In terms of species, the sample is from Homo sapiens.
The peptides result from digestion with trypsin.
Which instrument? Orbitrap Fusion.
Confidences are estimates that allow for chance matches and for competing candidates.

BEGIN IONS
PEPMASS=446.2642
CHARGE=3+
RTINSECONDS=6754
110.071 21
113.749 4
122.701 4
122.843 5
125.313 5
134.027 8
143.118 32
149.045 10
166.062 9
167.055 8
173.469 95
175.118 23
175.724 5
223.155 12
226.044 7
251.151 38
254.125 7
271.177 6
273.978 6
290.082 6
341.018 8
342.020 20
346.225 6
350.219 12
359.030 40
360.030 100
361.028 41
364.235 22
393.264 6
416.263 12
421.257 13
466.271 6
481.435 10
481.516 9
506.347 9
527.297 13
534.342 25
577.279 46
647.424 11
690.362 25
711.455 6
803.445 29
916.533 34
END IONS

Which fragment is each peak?
110.071 is immonium H | 143.118 is a2 | 175.118 is y1 | 271.177 is y2-NH3 | 350.219 is VIH internal | 364.235 is IHL internal | 393.264 is a4 | 416.263 is y3 | 421.257 is b4 | 506.347 is a5 | 527.297 is y8²⁺ | 534.342 is b5 | 577.279 is y4 | 647.424 is b6 | 690.362 is y5 | 803.445 is y6 | 916.533 is y7

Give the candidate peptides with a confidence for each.
AVIHLLLC[+58.0055]QLR, high, 99%

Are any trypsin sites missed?
Zero missed sites.

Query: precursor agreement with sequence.
The error is +0.8 ppm, given a calculated m/z of 446.2638.

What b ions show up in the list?
b4, b5 and b6.

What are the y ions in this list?
y1, y3, y4, y5, y6, y7 and y8.